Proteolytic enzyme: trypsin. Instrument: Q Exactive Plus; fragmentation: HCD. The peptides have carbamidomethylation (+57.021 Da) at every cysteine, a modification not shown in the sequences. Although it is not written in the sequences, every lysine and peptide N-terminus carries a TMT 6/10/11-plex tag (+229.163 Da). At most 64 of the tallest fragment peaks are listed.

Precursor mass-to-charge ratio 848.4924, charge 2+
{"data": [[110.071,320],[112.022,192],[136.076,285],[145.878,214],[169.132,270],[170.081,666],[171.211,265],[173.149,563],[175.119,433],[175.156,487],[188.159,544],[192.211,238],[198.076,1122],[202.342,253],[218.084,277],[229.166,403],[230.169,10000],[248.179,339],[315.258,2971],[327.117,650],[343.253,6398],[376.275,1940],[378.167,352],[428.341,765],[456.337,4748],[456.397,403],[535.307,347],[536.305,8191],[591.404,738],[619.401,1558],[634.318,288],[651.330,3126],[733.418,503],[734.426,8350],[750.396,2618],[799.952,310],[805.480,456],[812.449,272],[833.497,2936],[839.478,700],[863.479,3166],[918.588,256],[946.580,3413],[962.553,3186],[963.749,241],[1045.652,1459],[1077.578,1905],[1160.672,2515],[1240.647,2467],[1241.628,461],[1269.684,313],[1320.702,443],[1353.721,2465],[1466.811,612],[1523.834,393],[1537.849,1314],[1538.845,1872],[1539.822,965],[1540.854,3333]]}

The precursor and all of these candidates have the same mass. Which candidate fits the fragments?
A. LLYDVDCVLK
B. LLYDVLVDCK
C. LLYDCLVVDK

Answer: B (LLYDVLVDCK). Matched b and y ions per candidate: 12 for A, 18 for B and 10 for C.

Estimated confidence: 0.99
Fragment ions: {"136.076": "immonium Y", "230.169": "tag ion", "315.258": "a1", "343.253": "b1", "376.275": "y1", "378.167": "int YDV", "428.341": "a2", "456.337": "b2", "536.305": "y2", "591.404": "a3", "619.401": "b3", "651.330": "y3", "734.426": "b4", "750.396": "y4", "833.497": "b5", "839.478": "precursor-H2O++", "863.479": "y5", "918.588": "a6", "946.580": "b6", "962.553": "y6", "1045.652": "b7", "1077.578": "y7", "1160.672": "b8", "1240.647": "y8", "1320.702": "b9", "1353.721": "y9"}